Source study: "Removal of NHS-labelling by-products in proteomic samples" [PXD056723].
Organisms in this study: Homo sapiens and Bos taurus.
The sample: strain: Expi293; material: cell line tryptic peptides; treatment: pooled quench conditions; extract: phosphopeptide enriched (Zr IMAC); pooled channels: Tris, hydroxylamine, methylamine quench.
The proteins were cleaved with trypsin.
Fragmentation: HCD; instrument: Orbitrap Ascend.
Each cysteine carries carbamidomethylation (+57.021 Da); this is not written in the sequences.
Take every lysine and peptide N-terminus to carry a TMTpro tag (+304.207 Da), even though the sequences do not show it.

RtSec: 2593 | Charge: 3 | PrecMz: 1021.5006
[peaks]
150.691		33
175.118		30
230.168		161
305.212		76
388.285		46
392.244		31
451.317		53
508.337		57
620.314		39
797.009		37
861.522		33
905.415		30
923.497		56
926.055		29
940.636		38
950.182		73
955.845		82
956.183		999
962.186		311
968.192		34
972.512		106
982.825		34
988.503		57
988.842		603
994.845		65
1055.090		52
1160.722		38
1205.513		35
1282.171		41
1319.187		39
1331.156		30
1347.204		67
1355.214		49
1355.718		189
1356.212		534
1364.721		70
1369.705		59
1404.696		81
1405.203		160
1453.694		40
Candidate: GEES(ph)S(ph)EEEEKGYKGK
Assignment confidence: confident
Modifications: phosphorylation on S4 and phosphorylation on S5 | Formula: C101[13C]28H210N22[15N]8O49P2 | Precursor mass error: -7.9 ppm | Intensity explained: 23% | Bond coverage: 9 of 14 | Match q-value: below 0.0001 | From protein: HIRA-interacting protein 3 (HIRIP3, Q9BW71) | Protein's organism: Homo sapiens | Neutral mass: 3061.480 Da
Marked peaks:
mz,ion
451.317,y1
508.337,y2
940.636,y3
1160.722,y5
797.009,y6^2+
861.522,y7^2+
926.055,y8^2+
1055.090,y10^2+
620.314,b3
988.842,parent-H3PO4^3+
305.212,intact tag